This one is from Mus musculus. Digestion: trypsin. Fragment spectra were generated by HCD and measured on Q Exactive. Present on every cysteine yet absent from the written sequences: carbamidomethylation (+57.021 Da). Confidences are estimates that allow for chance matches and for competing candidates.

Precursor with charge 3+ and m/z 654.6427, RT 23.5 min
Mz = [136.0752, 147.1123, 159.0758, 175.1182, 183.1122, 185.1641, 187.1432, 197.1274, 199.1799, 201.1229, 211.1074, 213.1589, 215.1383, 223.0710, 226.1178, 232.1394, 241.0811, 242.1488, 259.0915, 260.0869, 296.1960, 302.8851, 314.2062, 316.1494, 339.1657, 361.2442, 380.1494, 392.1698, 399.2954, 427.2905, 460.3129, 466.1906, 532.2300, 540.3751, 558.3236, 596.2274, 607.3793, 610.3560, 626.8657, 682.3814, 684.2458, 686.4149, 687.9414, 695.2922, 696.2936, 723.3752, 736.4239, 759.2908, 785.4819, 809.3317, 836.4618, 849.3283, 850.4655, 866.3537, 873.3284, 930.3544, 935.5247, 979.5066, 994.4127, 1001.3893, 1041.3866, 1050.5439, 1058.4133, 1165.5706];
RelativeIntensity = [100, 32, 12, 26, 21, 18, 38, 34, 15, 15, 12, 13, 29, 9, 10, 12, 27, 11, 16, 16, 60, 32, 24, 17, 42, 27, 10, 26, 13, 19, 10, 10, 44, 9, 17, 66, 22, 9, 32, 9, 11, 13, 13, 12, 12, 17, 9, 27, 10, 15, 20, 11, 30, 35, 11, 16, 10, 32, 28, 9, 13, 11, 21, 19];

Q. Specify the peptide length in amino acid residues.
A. Residue count: 19.

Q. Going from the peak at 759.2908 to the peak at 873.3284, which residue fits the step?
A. The residue matching the gap of 114.0376 is asparagine (N), residue mass 114.0429.

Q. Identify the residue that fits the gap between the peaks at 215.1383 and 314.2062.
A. The separation is 99.0679, consistent with valine (V) at residue mass 99.0684.

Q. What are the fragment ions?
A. Y immonium at 136.08, y1 at 175.12, int(TV-H2O) at 183.11, int(VI-CO) at 185.16, a2 at 187.14, b2-H2O at 197.13, int(TV) at 201.12, int(VI) at 213.16, b2 at 215.14, y2 at 232.14, b3-H2O at 296.20, b3 at 314.21, y6++ at 380.15, y3 at 392.17, a4 at 399.30, b4 at 427.29, y5-CH4SO at 532.23, b5 at 540.38, y5 at 596.23, y6-CH4SO at 695.29, y6 at 759.29, y7-CH4SO at 809.33, y8-CH4SO at 866.35, y7 at 873.33, y8 at 930.35, y10-CH4SO at 994.41, y9 at 1001.39, y10-NH3 at 1041.39, y10 at 1058.41

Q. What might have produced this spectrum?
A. ITVIIGGSYGAGNYGM[+15.9949]CGR
Posterior probability: 0.99
Competing matches: none found